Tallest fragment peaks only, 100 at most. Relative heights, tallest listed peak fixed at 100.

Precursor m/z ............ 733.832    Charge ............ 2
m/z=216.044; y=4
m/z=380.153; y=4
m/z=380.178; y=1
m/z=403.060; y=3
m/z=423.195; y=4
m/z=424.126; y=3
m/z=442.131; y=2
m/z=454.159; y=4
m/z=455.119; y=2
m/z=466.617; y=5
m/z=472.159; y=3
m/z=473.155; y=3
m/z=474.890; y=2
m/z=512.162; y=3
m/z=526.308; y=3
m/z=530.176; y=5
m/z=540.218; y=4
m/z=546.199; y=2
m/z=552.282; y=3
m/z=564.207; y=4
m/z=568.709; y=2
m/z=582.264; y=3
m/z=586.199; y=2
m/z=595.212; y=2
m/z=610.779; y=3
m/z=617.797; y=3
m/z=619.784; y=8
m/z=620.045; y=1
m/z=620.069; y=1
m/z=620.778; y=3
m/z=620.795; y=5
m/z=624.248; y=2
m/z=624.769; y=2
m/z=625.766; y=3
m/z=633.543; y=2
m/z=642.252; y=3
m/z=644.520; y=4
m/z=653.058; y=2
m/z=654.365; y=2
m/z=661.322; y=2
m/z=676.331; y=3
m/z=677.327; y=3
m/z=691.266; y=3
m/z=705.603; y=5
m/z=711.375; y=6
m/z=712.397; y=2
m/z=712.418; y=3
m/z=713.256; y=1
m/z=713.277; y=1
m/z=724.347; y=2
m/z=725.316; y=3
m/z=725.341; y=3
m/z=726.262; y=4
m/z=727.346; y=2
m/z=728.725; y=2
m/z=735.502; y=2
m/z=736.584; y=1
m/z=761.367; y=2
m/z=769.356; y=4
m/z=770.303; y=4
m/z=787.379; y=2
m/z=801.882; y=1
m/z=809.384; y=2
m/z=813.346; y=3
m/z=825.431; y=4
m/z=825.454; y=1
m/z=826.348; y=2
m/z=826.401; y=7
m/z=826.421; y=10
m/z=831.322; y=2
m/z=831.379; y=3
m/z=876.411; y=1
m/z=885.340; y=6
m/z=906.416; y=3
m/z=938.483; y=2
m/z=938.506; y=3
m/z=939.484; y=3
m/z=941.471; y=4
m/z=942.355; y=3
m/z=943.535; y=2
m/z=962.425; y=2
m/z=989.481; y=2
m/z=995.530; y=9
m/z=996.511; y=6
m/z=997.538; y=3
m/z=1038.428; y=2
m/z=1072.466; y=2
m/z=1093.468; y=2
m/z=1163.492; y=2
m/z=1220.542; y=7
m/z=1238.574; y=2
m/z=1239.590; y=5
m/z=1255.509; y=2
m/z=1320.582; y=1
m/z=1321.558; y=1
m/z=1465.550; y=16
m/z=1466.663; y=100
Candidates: {"DIY[+79.9663]GLNGQIEHK": "90%"}
Modified residues: phosphorylation on Y3 | Matched intensity: 16% | Bonds covered: 9 of 11 | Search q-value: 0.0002 | Protein match: Lipid droplet-associated hydrolase (LDAH, Q9H6V9) | Residues: 108-119 | Stretches of unproven order: I9-H11
Annotated peaks: 216.044 is imm Y(ph) | 472.159 is b_3 | 526.308 is y_4 | 610.779 is y_10-H2O 2+ | 619.784 is y_10 2+ | 624.248 is b_5-H2O | 642.252 is b_5 | 654.365 is y_5 | 676.331 is y_11 2+ | 711.375 is y_6 | 725.316 is precursor-NH3 2+ | 825.431 is y_7 | 938.506 is y_8 | 995.530 is y_9 | 1220.542 is y_10-H2O | 1238.574 is y_10 | 1320.582 is b_11

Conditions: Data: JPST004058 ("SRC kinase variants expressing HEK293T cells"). The sample under study is from Homo sapiens. The sample: strain: HEK293T; material: cell lysate; extract: TiO2 phosphopeptide enrichment. enzyme=trypsin.